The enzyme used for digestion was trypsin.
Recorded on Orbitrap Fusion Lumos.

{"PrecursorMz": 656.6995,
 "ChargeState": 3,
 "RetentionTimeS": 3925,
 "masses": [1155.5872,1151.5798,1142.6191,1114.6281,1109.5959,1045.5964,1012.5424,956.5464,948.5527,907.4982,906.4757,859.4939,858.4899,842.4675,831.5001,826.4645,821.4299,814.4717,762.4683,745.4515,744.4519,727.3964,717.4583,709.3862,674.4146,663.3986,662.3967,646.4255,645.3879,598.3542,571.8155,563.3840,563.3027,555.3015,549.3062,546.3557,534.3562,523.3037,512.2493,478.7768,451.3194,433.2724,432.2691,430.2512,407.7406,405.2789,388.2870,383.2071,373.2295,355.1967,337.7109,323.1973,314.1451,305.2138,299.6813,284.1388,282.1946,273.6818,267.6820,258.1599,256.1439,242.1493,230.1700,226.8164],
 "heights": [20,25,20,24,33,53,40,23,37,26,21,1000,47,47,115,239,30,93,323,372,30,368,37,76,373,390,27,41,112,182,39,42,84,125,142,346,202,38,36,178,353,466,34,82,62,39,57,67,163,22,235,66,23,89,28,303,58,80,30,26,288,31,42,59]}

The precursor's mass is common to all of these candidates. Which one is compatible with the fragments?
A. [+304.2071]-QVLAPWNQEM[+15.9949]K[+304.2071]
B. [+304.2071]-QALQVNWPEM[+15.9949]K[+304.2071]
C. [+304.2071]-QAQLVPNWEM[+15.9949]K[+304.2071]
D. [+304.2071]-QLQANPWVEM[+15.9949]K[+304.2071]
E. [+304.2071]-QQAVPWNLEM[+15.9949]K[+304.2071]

Best fit: D

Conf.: 99%
Annotated peaks: int. LQ 242.1493, int. PW-CO 256.1439, y2-CH4SO²⁺ 267.6820, int. PW 284.1388, y2²⁺ 299.6813, whole tag 305.2138, int. QAN 314.1451, y3-H2O²⁺ 355.1967, int. PWV 383.2071, a1 405.2789, b1 433.2724, y1 451.3194, int. PWVE 512.2493, y6-CH4SO²⁺ 523.3037, y2-CH4SO 534.3562, b2 546.3557, y6²⁺ 555.3015, y2 598.3542, a3 646.4255, y3-CH4SO 663.3986, b3 674.4146, y3-H2O 709.3862, a4 717.4583, y3 727.3964, b4 745.4515, y4-CH4SO 762.4683, y4 826.4645, a5 831.5001, b5-NH3 842.4675, b5 859.4939, b6 956.5464, y5 1012.5424, y6-CH4SO 1045.5964, y6 1109.5959, a7 1114.6281, b7 1142.6191